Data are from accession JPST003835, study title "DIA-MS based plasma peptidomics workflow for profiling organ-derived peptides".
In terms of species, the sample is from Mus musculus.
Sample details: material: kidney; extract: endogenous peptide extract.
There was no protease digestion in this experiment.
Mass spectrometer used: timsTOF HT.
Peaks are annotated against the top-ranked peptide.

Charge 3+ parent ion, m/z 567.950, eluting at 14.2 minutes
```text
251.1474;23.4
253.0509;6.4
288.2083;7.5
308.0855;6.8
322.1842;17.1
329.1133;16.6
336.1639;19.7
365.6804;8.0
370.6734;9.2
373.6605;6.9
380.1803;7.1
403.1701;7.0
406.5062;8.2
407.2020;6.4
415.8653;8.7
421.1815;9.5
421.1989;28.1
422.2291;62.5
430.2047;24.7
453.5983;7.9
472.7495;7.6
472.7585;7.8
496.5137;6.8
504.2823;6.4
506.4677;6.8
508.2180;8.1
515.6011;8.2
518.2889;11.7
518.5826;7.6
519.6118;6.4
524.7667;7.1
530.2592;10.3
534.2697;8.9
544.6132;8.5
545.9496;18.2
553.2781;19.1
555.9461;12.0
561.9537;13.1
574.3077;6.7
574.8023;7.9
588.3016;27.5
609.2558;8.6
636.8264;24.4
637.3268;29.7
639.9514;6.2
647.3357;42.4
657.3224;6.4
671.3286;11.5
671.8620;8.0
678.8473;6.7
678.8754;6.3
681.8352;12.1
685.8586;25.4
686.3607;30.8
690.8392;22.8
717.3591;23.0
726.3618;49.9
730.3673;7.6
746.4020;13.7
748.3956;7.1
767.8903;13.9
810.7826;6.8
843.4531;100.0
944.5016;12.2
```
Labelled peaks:
288.2083,y2
518.2889,y4
647.3357,y5
746.4020,y6
843.4531,y7
422.2291,y7 2+
944.5016,y8
472.7585,y8 2+
690.8392,y12 2+
726.3618,y13 2+
530.2592,y14 3+
251.1474,b2
322.1842,b3
534.2697,b5
671.3286,b6
336.1639,b6 2+
430.2047,b8 2+
657.3224,b12 2+
681.8352,y12-H2O 2+
717.3591,y13-H2O 2+
370.6734,b7-H2O 2+
421.1989,b8-H2O 2+
561.9537,p-H2O 3+
421.1815,int. HAPD
Top candidate: LHAPDHSTPVEETLR (confidence 90%)
Mods: none | Elemental formula: C73H116N22O25 | Intensity explained: 56% | Taxon: Mus musculus | Neutral mass: 1700.828 Da | Stretches of unproven order: P4-D5, L14-R15